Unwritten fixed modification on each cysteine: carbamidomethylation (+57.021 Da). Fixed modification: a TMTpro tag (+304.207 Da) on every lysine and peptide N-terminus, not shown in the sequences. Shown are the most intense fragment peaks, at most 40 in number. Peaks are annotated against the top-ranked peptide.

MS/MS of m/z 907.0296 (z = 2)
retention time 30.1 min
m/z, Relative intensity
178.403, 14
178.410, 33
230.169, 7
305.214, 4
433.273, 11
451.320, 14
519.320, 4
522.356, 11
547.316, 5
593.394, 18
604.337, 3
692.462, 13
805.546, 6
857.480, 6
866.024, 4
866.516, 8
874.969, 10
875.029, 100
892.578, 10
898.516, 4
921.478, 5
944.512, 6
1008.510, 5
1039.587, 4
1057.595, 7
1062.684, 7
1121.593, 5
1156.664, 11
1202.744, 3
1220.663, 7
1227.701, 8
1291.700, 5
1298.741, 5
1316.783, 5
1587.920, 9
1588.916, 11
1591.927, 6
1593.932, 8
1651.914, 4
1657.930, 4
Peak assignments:
305.21  cleaved tag
433.27  b1
451.32  y1
519.32  a2
522.36  y2
547.32  b2
593.39  y3
604.34  b3
692.46  y4
805.55  y5
857.48  b6-CH4SO
875.03  prec-CH4SO++
892.58  y6
898.52  prec-NH3++
921.48  b6
944.51  b7-CH4SO
1008.51  b7
1057.60  b8-CH4SO
1062.68  y8
1121.59  b8
1156.66  b9-CH4SO
1202.74  y10-CH4SO
1220.66  b9
1227.70  b10-CH4SO
1291.70  b10
1298.74  b11-CH4SO
1316.78  y11-CH4SO
Suggested sequence: QNGM[Oxidation]GLSIVAAK [0.99]
Molecular formula: C66[13C]14H139N17[15N]4O23S
Monoisotopic mass: 1812.0424 Da
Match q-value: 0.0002
Protein: Afadin (AFDN, P55196)

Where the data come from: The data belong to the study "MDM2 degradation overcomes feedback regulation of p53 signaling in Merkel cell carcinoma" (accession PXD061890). In terms of species, the sample is from Homo sapiens. Proteolysis: trypsin. Setup: Orbitrap Fusion Lumos, HCD.